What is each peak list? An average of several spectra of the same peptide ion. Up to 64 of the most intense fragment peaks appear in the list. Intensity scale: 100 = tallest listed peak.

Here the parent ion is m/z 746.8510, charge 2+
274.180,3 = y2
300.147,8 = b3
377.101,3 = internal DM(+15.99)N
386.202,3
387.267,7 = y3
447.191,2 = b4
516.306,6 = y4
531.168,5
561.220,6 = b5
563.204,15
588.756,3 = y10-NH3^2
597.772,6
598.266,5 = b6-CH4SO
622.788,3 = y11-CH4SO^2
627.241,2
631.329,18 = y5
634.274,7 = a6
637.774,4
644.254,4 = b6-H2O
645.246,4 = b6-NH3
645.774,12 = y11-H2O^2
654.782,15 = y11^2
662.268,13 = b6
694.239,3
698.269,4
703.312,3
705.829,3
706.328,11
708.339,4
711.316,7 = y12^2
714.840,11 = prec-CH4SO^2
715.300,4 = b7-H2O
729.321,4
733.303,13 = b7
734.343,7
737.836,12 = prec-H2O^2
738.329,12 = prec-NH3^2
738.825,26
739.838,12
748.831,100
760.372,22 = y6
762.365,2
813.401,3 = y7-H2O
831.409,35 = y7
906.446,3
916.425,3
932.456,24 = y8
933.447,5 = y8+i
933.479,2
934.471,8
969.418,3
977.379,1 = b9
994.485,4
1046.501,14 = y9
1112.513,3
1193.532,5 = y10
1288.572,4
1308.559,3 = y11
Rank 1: ALDM(+15.99)NTAEDEIVR (99%)
Mods: oxidation on M4
Intensity explained: 55%
Backbone bonds with an ion: 11 of 12
Source protein: Thiamine thiazole synthase 1, chloroplastic (THI1-1, Q41738)
Location: 265-277
Organism: Zea mays
Order not fixed by the main ion series: V12-R13

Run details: Organism(s): Zea mays. Fragmentation = CID.